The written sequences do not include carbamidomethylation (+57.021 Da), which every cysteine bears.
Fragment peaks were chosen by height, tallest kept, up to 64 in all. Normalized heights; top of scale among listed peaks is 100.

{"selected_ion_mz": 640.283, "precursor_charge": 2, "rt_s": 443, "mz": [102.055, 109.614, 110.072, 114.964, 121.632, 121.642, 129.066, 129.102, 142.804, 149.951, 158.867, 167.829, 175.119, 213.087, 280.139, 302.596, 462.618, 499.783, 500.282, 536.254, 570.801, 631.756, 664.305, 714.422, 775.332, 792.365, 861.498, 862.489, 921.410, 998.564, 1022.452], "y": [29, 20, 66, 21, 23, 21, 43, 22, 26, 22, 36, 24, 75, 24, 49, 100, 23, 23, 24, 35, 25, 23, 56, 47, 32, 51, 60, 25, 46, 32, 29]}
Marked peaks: [(175.119, "y1"), (664.305, "y5"), (792.365, "y6"), (921.410, "y7"), (129.066, "b2"), (536.254, "y4"), (775.332, "y6-NH3"), (102.055, "immonium E"), (1022.452, "y8")]
Shortlist:
1. AGETEQQTMER - 99%
Molecular formula: C49H82N16O22S
Intensity explained: 35%
Bonds covered: 7 of 10
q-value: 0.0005
Protein: STI1 domain-containing protein (ASPBRDRAFT_420389, A0A1L9U4F9)
Protein's organism: Aspergillus brasiliensis
Stretches of unproven order: A1-G2, T8-E10

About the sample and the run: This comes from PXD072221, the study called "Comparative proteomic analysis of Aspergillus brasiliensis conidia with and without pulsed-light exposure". The sample was prepared from Aspergillus brasiliensis CBS 101740. The sample: strain: CBS 101740; material: conidia; treatment: untreated control; dose: 0 J/cm2. The peptides result from digestion with trypsin. The peptides were measured on Q Exactive HF.